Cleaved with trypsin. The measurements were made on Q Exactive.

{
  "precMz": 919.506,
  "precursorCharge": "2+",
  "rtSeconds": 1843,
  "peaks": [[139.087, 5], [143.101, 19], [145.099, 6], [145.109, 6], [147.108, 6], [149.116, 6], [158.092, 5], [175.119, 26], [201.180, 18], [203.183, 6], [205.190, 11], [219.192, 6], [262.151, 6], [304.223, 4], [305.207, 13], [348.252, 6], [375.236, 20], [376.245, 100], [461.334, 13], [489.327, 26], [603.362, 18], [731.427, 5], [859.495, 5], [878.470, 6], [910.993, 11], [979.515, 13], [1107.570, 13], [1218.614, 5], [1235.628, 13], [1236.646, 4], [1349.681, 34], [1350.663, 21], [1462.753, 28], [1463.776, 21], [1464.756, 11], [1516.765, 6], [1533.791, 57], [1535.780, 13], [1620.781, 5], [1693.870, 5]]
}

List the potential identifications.
(itraq8)-AINQQTGAFVEISR
P(correct): 0.99
Next best: none in contention

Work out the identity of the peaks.
158.092 y1-NH3
175.119 y1
262.151 y2
348.252 a1
375.236 y3
376.245 b1
461.334 a2
489.327 b2
731.427 b4
859.495 b5
878.470 y8
910.993 p-NH3 2+
979.515 y9
1107.570 y10
1218.614 y11-NH3
1235.628 y11
1349.681 y12
1462.753 y13
1463.776 b11

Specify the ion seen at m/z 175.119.
The peak at m/z 175.119 belongs to y1, i.e. the last residue (R), charge 1+.